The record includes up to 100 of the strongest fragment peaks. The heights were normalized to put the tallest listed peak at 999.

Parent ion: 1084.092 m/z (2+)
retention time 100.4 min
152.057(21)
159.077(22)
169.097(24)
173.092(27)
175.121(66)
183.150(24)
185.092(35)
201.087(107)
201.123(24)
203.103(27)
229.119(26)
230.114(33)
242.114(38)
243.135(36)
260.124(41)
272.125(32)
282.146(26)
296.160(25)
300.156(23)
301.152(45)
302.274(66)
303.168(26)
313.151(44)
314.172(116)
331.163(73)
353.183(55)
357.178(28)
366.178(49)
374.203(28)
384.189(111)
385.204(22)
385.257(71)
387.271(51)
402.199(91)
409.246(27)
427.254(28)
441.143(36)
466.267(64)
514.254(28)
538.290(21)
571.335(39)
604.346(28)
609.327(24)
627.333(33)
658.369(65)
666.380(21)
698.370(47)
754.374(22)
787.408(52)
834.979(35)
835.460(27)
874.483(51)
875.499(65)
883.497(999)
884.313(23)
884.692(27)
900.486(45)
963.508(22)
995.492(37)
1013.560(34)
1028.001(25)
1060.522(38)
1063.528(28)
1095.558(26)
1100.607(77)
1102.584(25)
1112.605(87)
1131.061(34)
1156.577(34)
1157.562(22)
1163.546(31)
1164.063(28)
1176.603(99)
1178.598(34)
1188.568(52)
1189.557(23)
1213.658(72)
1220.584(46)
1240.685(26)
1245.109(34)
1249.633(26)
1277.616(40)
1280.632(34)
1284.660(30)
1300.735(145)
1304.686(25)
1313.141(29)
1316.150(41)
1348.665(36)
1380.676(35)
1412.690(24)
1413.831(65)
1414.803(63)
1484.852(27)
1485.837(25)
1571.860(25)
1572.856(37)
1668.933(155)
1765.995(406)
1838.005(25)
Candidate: TTGAAPPSALSLSLLESWPLR
Probability: 0.99
Theoretical neutral mass: 2166.1685 Da
Explained intensity: 58%
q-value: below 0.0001
Taxon: Ectocarpus siliculosus
Measured neutral mass: 2166.169 Da
Order not fixed by the main ion series: S11-L12, S13-L14, P19-L20
Labelled peaks: 159.077 = int(TG), 169.097 = int(AP), 175.121 = y1, 185.092 = b2-H2O, 201.123 = int(LS), 203.103 = b2, 230.114 = int(TGA), 242.114 = b3-H2O, 243.135 = int(LE), 260.124 = b3, 282.146 = int(PPS), 301.152 = int(TGAA), 303.168 = a4, 313.151 = b4-H2O, 331.163 = b4, 353.183 = int(APPS), 374.203 = a5, 384.189 = b5-H2O, 385.257 = y3, 402.199 = b5, 466.267 = int(PPSAL), 571.335 = y4, 658.369 = y5, 754.374 = b9, 787.408 = y6, 834.979 = y15²⁺, 874.483 = y16-H2O²⁺, 883.497 = y16²⁺, 900.486 = y7, 1100.607 = y9, 1300.735 = y11, 1413.831 = y12, 1484.852 = y13, 1571.860 = y14, 1572.856 = y14+i, 1668.933 = y15, 1765.995 = y16

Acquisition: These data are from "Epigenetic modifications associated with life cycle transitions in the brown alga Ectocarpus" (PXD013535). The origin of the sample is Ectocarpus siliculosus. Sample details: strain: Ec32; material: histones from isolated nuclei; extract: acid-extracted histones, SDS-PAGE gel band, protease digest. Protein cleavage by trypsin. Acquired on Q Exactive HF-X with HCD.